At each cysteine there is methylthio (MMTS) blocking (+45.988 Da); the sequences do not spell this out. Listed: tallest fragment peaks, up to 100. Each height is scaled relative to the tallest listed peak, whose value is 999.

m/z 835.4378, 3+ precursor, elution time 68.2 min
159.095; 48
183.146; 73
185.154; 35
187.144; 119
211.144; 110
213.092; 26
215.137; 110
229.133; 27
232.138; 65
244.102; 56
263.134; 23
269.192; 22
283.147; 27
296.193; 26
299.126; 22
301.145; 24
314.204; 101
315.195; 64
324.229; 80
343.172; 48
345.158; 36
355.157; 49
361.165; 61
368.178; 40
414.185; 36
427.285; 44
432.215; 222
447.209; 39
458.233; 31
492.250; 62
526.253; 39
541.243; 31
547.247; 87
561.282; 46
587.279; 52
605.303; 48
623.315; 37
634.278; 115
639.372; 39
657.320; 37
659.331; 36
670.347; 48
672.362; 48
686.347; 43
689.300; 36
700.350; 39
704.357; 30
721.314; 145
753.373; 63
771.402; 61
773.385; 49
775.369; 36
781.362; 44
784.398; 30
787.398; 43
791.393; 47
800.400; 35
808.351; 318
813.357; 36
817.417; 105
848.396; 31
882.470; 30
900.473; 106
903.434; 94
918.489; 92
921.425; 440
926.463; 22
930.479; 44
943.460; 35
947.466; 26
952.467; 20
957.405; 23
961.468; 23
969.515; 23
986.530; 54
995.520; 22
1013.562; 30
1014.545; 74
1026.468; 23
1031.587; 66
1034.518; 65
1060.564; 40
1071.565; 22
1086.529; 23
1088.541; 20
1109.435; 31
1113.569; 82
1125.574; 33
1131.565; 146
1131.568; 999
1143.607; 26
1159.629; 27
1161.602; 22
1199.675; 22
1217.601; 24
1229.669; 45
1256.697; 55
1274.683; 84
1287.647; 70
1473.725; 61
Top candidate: TIVITENFLWGVPILSSSDAEGR
Confidence in the match: high
Next best: none
Elemental formula: C113H178N28O36; Monoisotopic mass: 2503.2959 Da; Precursor error: -1.7 ppm; Backbone bonds with an ion: 16 of 22; Source protein: Sporulation-specific wall maturation protein (SPS100, P13130); Species: Saccharomyces cerevisiae; Neutral mass: 2503.292 Da
Ion assignments:
m/z 187.144: a2
m/z 211.144: PI internal
m/z 215.137: b2
m/z 232.138: y2
m/z 296.193: b3-H2O
m/z 314.204: b3
m/z 324.229: PIL internal
m/z 343.172: y3-H2O
m/z 361.165: y7²⁺
m/z 427.285: b4
m/z 432.215: y4
m/z 547.247: y5
m/z 561.282: NFLW internal
m/z 634.278: y6
m/z 639.372: b6-H2O
m/z 721.314: y7
m/z 808.351: y8
m/z 900.473: b8-H2O
m/z 903.434: y9-H2O
m/z 918.489: b8
m/z 921.425: y9
m/z 1013.562: b9-H2O
m/z 1014.545: b9-NH3
m/z 1031.587: b9
m/z 1034.518: y10
m/z 1113.569: y11-H2O
m/z 1131.565: y11
m/z 1274.683: b11
m/z 1287.647: y13
m/z 1473.725: y14

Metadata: The sample under study is from Saccharomyces cerevisiae. The digest was prepared with trypsin. Instrument: TripleTOF 5600.